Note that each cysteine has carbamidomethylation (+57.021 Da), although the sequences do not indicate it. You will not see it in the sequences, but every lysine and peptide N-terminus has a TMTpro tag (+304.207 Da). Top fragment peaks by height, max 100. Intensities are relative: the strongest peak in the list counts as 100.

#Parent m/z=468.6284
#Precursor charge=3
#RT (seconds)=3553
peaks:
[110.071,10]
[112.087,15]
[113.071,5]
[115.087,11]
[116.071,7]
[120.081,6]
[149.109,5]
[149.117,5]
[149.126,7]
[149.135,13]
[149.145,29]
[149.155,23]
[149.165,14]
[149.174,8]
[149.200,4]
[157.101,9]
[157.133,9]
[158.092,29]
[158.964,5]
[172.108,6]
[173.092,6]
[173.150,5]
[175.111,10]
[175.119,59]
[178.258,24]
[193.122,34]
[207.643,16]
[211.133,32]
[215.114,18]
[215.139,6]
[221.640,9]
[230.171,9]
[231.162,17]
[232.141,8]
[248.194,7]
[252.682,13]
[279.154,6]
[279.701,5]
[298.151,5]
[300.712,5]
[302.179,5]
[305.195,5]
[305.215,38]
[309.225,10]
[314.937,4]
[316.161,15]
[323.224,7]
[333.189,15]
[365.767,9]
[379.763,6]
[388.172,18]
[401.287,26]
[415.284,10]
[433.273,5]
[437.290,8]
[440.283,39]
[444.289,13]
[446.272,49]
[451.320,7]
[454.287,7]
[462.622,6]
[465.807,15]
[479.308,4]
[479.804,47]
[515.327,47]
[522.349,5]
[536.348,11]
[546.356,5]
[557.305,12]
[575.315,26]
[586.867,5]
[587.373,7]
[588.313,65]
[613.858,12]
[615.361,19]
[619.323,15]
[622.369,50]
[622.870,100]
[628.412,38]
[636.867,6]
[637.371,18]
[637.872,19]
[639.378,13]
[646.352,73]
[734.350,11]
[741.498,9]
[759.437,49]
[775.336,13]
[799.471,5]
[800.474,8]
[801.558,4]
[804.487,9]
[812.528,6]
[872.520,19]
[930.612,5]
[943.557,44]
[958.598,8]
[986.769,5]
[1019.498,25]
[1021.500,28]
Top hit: RAILAELTGR 99%
PTMs: only the fixed ones | Precursor mass error: +3.8 ppm | Matched intensity: 42% | Backbone bonds with an ion: 9 of 9 | Protein: Pyruvate dehydrogenase E1 component subunit alpha, somatic form, mitochondrial (Pdha1, P35486) | Protein positions: 132-141 | Organism: Mus musculus
Annotation:
imm. R-NH3 112.087
y1-NH3 158.092
y1 175.119
y2-NH3 215.114
b1++ 231.162
y2 232.141
y5-H2O++ 279.154
whole tag 305.215
y3-NH3 316.161
b3++ 323.224
y3 333.189
b4++ 379.763
b5++ 415.284
y4 446.272
parent-H2O+++ 462.622
b6++ 479.804
b2-NH3 515.327
b7++ 536.348
y5-H2O 557.305
y5 575.315
b8++ 586.867
b8++ iso1 587.373
b3-NH3 628.412
y6 646.352
b4-NH3 741.498
y7 759.437
b5-NH3 812.528
y8 872.520
a6 930.612
y9 943.557
b6 958.598

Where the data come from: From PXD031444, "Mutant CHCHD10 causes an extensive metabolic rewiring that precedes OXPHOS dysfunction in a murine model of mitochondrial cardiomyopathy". The origin of the sample is Mus musculus. Protein cleavage by trypsin. Instrument: Orbitrap Fusion Lumos, HCD.